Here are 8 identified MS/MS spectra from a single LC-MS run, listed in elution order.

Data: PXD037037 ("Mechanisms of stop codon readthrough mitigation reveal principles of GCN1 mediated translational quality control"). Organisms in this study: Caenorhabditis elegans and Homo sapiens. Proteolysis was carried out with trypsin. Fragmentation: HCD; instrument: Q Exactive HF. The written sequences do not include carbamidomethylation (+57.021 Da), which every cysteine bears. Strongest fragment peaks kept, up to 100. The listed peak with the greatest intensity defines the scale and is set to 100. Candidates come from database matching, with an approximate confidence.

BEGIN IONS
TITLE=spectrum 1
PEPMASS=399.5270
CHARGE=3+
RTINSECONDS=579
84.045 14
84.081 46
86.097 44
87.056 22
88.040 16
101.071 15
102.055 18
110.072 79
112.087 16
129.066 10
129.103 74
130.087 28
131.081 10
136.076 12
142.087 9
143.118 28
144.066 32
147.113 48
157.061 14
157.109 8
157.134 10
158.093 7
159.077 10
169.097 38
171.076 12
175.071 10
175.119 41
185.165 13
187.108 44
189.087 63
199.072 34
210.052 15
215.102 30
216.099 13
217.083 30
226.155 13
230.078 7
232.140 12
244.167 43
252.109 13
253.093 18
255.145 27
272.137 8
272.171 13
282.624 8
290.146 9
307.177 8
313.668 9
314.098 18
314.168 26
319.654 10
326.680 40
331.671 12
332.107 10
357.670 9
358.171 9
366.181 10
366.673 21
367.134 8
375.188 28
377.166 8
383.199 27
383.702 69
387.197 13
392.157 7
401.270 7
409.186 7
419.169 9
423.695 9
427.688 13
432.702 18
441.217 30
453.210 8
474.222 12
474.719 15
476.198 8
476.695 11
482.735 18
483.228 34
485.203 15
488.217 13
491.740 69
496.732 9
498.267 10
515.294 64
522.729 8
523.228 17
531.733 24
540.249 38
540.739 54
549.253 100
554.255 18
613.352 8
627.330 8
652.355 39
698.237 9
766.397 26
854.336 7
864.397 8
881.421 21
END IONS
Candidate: VDTDNHDRPK
How sure: 0.99
PTMs: none
Precursor mass error: +0.8 ppm
Backbone bonds with an ion: 8 of 9
Assignments:
84.08 K-17 immonium
87.06 N immonium
88.04 D immonium
110.07 H immonium
112.09 R-17 immonium
129.10 y1-18
130.09 y1-17
147.11 y1
187.11 a2
189.09 internal-DT-28
199.07 internal-DT-18
215.10 b2
217.08 internal-DT
226.16 y2-18
230.08 internal-DN
244.17 y2
252.11 internal-NH
253.09 internal-HD
272.14 internal-DR
314.10 internal-DTD-18
326.68 y5^2
332.11 internal-DTD
367.13 internal-DNH
375.19 y6-17^2
383.70 y6^2
432.70 y7-17^2
441.22 y7^2
482.74 y8-18^2
483.23 y8-17^2
491.74 y8^2
498.27 y4-17
515.29 y4
540.25 y9-18^2
540.74 y9-17^2
549.25 y9^2
652.36 y5
766.40 y6
864.40 y7-17
881.42 y7

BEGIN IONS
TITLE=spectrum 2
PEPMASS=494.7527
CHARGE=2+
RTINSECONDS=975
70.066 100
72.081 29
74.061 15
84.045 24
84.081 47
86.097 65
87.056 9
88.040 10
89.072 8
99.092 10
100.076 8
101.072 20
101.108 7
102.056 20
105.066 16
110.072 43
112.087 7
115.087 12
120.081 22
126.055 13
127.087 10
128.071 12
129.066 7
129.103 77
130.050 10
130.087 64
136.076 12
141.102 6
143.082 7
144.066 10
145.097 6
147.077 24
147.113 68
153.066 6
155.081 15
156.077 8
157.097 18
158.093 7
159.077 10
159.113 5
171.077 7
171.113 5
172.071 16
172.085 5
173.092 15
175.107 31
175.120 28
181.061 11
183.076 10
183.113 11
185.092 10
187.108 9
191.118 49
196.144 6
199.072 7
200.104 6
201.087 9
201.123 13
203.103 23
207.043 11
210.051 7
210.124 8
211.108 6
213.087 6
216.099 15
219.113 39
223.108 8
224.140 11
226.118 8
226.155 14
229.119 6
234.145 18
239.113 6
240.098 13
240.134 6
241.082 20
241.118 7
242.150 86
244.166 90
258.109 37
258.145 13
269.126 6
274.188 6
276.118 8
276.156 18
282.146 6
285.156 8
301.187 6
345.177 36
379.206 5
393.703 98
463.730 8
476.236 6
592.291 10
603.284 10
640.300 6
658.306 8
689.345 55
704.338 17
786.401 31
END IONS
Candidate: TTPPSATGEK
How sure: 0.98
PTMs: none
Precursor mass error: +3.6 ppm
Backbone bonds with an ion: 5 of 9
Assignments:
70.07 P immonium
74.06 a1
84.05 E-18 immonium
84.08 K-17 immonium
101.11 K immonium
102.06 E immonium
129.10 y1-18
130.09 y1-17
147.11 y1
175.11 a2
185.09 b2-18
203.10 b2
258.15 y2-18
276.16 y2
282.15 b3-18
345.18 y7^2
393.70 y8^2
592.29 y6
689.35 y7
786.40 y8

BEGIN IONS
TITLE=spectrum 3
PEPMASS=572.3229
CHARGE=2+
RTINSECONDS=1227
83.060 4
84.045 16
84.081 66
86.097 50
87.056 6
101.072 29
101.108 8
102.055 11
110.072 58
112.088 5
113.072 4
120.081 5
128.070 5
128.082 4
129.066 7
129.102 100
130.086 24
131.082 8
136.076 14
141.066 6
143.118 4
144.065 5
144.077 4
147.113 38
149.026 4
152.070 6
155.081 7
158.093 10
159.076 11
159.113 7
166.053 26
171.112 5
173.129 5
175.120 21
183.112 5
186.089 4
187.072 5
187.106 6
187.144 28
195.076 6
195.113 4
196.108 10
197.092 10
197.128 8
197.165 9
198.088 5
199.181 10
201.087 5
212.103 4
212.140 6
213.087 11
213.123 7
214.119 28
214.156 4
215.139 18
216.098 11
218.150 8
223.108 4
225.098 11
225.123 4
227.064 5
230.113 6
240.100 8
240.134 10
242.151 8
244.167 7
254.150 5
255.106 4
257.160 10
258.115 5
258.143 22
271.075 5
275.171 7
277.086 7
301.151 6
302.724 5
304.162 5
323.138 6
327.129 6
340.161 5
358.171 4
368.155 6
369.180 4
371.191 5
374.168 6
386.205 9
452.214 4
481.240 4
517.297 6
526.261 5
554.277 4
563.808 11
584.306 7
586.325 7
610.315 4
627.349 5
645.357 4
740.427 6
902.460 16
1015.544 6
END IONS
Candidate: KIEQQIEQK
How sure: 0.99
PTMs: none
Precursor mass error: +1.5 ppm
Backbone bonds with an ion: 7 of 8
Assignments:
84.05 E-18 immonium
84.08 K-17 immonium
86.10 L/I immonium
101.07 Q immonium
101.11 a1
102.06 E immonium
129.10 y1-18
130.09 y1-17
147.11 y1
257.16 y2-18
258.14 y2-17
275.17 y2
386.21 y3-18
517.30 y4
563.81 parent-17^2
610.32 b5-17
627.35 b5
645.36 y5
740.43 b6
902.46 y7
1015.54 y8

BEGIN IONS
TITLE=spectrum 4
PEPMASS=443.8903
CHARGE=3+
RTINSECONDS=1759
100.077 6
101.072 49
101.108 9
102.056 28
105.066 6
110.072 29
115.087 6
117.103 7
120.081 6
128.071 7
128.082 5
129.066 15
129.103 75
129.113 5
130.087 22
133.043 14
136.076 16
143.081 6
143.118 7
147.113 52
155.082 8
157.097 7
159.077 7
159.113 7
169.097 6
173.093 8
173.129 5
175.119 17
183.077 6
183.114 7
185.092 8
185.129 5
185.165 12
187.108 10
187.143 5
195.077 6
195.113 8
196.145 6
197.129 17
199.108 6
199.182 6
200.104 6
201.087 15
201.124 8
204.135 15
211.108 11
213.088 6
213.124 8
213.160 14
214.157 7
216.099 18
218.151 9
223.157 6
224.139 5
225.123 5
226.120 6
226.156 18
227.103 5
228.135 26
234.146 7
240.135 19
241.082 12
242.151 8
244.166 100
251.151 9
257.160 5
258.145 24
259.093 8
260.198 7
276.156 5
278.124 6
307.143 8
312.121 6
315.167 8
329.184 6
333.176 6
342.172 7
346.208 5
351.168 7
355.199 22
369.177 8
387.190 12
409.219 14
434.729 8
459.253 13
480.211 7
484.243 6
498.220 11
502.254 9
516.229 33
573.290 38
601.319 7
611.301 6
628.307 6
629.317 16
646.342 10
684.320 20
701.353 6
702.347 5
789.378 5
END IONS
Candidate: KEEELQAEEPK
How sure: 0.99
PTMs: none
Precursor mass error: +2.3 ppm
Backbone bonds with an ion: 9 of 10
Assignments:
101.07 Q immonium
101.11 a1
102.06 E immonium
129.10 y1-18
130.09 y1-17
147.11 y1
185.09 b3-18^2
187.11 y3^2
226.16 y2-18
240.14 b2-18
244.17 y2
258.15 b2
315.17 b5^2
342.17 y6-18^2
355.20 y3-18
369.18 b3-18
387.19 b3
484.24 y4-18
498.22 b4-18
502.25 y4
516.23 b4
573.29 y5
601.32 a5
611.30 b5-18
629.32 b5
684.32 y6-17
701.35 y6

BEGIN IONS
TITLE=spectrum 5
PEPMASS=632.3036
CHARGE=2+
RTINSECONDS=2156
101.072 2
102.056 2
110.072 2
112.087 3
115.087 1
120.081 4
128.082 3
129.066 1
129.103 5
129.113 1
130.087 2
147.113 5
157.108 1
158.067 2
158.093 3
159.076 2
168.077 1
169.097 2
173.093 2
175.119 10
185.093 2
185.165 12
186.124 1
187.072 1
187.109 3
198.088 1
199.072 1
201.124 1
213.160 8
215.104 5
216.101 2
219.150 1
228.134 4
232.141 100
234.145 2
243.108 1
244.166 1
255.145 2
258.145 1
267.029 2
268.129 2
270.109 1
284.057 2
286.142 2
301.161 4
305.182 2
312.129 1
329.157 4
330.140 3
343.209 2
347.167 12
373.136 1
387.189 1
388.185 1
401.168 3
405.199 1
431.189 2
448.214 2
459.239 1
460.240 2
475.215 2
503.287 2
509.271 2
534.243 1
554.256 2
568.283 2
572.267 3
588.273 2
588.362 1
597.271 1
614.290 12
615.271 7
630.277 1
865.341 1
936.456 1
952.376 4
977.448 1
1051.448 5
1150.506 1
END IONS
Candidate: IVVSSDEEEEK
How sure: 0.90
PTMs: none
Precursor mass error: +3.8 ppm
Backbone bonds with an ion: 7 of 10
Assignments:
102.06 E immonium
129.10 y1-18
130.09 y1-17
147.11 y1
185.17 a2
213.16 b2
258.15 y2-18
387.19 y3-18
405.20 y3
534.24 y4
865.34 y7
952.38 y8
1051.45 y9
1150.51 y10

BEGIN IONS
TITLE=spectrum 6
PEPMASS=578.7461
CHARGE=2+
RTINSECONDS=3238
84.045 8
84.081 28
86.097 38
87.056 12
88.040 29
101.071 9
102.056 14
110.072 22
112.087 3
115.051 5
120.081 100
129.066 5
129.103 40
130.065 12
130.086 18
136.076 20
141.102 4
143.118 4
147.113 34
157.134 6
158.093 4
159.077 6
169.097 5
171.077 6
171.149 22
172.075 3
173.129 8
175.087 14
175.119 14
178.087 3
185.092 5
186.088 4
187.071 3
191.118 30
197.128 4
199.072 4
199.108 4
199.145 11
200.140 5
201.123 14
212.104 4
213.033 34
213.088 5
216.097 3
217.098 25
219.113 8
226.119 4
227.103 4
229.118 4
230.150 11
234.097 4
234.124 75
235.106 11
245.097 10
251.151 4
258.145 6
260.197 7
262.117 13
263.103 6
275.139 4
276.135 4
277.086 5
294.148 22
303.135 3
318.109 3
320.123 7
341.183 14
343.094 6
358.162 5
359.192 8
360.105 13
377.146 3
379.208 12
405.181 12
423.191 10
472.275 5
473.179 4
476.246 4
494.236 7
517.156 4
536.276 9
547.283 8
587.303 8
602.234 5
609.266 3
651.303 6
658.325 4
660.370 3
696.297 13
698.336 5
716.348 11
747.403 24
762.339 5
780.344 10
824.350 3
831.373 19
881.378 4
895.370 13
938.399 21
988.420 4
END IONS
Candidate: NFDEDIEM[+15.9949]K
How sure: 0.99
PTMs: oxidation on M8
Precursor mass error: +1.9 ppm
Backbone bonds with an ion: 7 of 8
Assignments:
84.05 E-18 immonium
84.08 K-17 immonium
86.10 L/I immonium
87.06 a1
88.04 D immonium
102.06 E immonium
120.08 F immonium
129.10 y1-18
130.09 y1-17
147.11 y1
230.15 y2-64
234.12 a2
262.12 b2
294.15 y2
358.16 internal-EDI
359.19 y3-64
360.11 internal-DED
377.15 b3
405.18 y3-18
423.19 y3
472.28 y4-64
536.28 y4
587.30 y5-64
651.30 y5
716.35 y6-64
762.34 y6-18
780.34 y6
831.37 y7-64
895.37 y7

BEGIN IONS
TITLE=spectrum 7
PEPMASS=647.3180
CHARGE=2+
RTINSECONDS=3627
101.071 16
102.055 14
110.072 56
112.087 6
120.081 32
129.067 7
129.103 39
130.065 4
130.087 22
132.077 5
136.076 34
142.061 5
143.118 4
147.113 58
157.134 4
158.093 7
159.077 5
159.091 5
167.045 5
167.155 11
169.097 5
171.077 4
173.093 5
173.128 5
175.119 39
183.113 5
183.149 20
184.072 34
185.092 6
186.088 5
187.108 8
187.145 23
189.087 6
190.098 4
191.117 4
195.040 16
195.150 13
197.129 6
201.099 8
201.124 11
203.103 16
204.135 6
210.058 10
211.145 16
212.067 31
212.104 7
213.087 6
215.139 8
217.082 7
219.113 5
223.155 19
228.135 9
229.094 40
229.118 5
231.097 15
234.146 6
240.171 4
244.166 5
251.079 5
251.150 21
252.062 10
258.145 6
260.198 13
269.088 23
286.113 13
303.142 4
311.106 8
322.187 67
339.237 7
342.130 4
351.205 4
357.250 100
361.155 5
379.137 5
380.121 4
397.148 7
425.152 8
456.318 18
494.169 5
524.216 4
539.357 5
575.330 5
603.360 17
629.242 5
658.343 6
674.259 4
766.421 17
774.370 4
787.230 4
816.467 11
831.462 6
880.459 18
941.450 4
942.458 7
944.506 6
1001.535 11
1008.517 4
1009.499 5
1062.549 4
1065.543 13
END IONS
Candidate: NNGQNYM[+15.9949]VPIK
How sure: 0.99
PTMs: oxidation on M7
Precursor mass error: +2.4 ppm
Backbone bonds with an ion: 9 of 10
Assignments:
101.07 Q immonium
129.10 y1-18
130.09 y1-17
136.08 Y immonium
147.11 y1
201.10 a2
212.07 b2-17
229.09 b2
260.20 y2
269.09 b3-17
286.11 b3
339.24 y3-18
357.25 y3
397.15 b4-17
425.15 internal-NYM[+15.9949]
456.32 y4
524.22 internal-NYM[+15.9949]V
539.36 y5-64
603.36 y5
674.26 b6-17
766.42 y6
816.47 y7-64
880.46 y7
1008.52 y8
1065.54 y9

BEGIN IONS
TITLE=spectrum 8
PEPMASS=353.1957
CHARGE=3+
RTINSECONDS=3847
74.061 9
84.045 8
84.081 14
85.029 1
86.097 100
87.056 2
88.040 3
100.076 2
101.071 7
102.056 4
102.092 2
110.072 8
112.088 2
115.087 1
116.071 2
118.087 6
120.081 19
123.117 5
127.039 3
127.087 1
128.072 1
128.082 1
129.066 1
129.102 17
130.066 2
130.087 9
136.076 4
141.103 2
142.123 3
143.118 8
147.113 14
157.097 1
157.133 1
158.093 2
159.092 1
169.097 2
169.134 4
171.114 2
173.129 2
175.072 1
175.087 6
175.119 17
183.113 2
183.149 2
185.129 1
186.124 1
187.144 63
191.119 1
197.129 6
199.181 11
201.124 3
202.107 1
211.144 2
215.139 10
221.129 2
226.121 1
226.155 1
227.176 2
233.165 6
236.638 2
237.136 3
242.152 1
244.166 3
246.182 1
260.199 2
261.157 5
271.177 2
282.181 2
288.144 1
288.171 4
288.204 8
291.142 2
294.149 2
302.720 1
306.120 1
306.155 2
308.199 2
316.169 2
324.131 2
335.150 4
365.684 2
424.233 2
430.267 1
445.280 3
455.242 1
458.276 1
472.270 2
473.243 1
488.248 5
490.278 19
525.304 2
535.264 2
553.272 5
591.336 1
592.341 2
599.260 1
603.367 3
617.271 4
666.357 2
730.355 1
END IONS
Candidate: LLTLEGHM[+15.9949]K
How sure: 0.90
PTMs: oxidation on M8
Precursor mass error: +1.4 ppm
Backbone bonds with an ion: 5 of 8
Assignments:
74.06 y1^2
84.05 E-18 immonium
84.08 K-17 immonium
86.10 L/I immonium
102.06 E immonium
110.07 H immonium
129.10 y1-18
130.09 y1-17
147.11 y1
199.18 a2
227.18 b2
294.15 y2
306.12 internal-EGH-18
324.13 internal-EGH
365.68 y6^2
424.23 y4-64
553.27 y5-64
599.26 y5-18
617.27 y5
666.36 y6-64
730.36 y6